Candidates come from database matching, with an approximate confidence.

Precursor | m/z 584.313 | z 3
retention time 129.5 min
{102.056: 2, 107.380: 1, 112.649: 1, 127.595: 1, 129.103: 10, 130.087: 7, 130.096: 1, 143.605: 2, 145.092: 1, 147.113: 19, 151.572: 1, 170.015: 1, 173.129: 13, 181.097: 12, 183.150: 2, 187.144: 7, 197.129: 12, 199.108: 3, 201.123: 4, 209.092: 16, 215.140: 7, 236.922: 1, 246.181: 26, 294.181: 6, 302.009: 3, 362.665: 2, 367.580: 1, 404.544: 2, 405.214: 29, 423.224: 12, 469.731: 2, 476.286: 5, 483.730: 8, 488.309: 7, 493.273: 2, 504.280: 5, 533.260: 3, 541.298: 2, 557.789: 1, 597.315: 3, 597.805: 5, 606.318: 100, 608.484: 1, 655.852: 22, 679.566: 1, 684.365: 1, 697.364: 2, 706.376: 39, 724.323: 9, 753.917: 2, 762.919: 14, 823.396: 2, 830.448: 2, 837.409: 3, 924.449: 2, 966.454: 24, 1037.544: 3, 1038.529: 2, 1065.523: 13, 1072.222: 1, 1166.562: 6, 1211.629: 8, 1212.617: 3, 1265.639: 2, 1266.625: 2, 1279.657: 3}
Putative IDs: {"EPITVPERPEDLEVK": 0.99}
Modified residues: none | Molecular formula: C77H127N19O27 | Calculated mass: 1749.9149 Da | Matched intensity: 68% | Cleavages seen: 10 of 14 | Neutral mass: 1749.917 Da | Order not shown by the fragments: R8-D11, L12-E13
Annotation:
102.06 → a1
129.10 → y1-H2O
130.09 → y1-NH3
147.11 → y1
173.13 → internal TV-CO
187.14 → internal IT-CO
197.13 → internal VP
199.11 → a2
201.12 → internal TV
209.09 → b2-H2O
215.14 → internal IT
246.18 → y2
423.22 → b4-H2O
488.31 → y4
493.27 → y8^2
541.30 → y14^3
557.79 → y9^2
597.32 → y10-H2O^2
597.81 → y10-NH3^2
606.32 → y10^2
655.85 → y11^2
697.36 → y12-H2O^2
706.38 → y12^2
724.32 → internal PERPED
753.92 → y13-H2O^2
762.92 → y13^2
1211.63 → y10

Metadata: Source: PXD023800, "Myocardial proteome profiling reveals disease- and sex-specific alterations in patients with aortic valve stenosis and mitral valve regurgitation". This sample is of Homo sapiens origin. Recorded for this sample: run type: pooled QC; method: Q Exactive HF-X, label-free data-dependent acquisition, unfractionated. Proteins were subjected to digestion with trypsin. Spectra were acquired by HCD fragmentation.